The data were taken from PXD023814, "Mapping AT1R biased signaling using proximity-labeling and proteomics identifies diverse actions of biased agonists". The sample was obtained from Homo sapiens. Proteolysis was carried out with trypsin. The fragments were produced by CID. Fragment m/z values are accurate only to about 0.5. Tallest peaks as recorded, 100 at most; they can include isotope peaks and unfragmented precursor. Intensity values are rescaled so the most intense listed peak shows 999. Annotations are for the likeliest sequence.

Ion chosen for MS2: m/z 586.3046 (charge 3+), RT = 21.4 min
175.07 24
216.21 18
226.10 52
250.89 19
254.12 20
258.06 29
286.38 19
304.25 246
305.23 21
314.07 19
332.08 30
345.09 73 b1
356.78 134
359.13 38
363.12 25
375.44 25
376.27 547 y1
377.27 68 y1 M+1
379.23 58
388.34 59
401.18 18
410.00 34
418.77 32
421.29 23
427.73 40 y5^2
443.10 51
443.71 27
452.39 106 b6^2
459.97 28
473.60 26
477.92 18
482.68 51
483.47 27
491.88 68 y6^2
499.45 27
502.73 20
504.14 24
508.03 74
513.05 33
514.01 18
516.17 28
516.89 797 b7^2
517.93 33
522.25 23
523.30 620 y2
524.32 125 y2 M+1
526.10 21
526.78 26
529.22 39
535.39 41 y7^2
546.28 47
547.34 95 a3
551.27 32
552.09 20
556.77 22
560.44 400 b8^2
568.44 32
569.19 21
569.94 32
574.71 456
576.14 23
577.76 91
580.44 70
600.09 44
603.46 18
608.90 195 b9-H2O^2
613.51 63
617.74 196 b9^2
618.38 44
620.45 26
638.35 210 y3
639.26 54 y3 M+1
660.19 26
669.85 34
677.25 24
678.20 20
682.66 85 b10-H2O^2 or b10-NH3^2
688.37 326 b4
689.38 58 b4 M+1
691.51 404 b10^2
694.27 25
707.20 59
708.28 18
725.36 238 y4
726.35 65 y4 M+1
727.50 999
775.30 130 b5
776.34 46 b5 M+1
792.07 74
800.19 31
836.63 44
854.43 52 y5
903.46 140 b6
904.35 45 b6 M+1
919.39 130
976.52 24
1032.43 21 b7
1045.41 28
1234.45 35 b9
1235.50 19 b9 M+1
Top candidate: [TMT6plex]-DTELSQESDFK[TMT6plex] - very strong, 99%
PTMs: a TMT 6/10/11-plex tag on the N-terminus and a TMT 6/10/11-plex tag on K11
Share of listed intensity explained: 56%
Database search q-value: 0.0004
From protein: A-kinase anchor protein 5 (AKAP5, P24588)
Position in protein: 308-318
Taxon: Homo sapiens
Precursor neutral mass: 1755.892 Da